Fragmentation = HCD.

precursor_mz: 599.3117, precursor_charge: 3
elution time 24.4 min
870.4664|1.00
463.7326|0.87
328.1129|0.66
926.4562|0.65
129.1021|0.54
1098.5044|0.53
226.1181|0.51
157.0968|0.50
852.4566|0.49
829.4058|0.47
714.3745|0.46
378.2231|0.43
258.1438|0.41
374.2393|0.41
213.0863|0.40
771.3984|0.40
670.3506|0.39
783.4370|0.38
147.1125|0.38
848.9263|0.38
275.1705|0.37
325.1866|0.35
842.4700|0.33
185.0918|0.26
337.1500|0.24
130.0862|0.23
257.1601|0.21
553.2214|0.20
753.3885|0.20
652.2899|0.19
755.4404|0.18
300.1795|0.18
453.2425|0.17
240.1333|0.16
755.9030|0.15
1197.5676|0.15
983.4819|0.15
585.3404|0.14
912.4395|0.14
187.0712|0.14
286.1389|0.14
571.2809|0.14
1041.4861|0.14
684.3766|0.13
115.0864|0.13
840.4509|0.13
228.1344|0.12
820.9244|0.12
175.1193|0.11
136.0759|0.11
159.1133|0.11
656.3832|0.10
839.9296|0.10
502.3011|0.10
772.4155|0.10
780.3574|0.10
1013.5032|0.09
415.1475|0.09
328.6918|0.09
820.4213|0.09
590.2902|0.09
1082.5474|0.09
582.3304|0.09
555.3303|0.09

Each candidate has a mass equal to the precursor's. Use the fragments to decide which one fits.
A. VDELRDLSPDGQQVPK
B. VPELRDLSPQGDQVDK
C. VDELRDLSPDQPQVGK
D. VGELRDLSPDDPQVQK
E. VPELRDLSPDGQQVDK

The answer is D. Per candidate, the matched b and y ions number 8 for A, 2 for B, 6 for C, 20 for D and 2 for E.

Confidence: 99%
Fragment ions: 129.1021 is a2+ | 130.0862 is y1-NH3+ | 147.1125 is y1+ | 157.0968 is b2+ | 185.0918 is int SP | 187.0712 is int GE | 213.0863 is int PD | 226.1181 is int PQ | 228.1344 is int QV | 257.1601 is y2-H2O+ | 258.1438 is a3+ | 275.1705 is y2+ | 286.1389 is b3+ | 300.1795 is y5++ | 325.1866 is int PQV | 328.1129 is int PDD | 374.2393 is y3+ | 415.1475 is int SPDD | 453.2425 is int PQVQ | 463.7326 is y8++ | 502.3011 is y4+ | 553.2214 is int PDDPQ | 555.3303 is b5+ | 582.3304 is y5-NH3+ | 590.2902 is b11-H2O++ | 652.2899 is int PDDPQV | 670.3506 is b6+ | 714.3745 is y6+ | 755.4404 is a7+ | 755.9030 is y13++ | 783.4370 is b7+ | 820.4213 is y14++ | 820.9244 is y14++ isotope | 829.4058 is y7+ | 839.9296 is y15-H2O++ | 842.4700 is a8+ | 848.9263 is y15++ | 852.4566 is b8-H2O+ | 870.4664 is b8+ | 926.4562 is y8+ | 1082.5474 is b10+ | 1197.5676 is b11+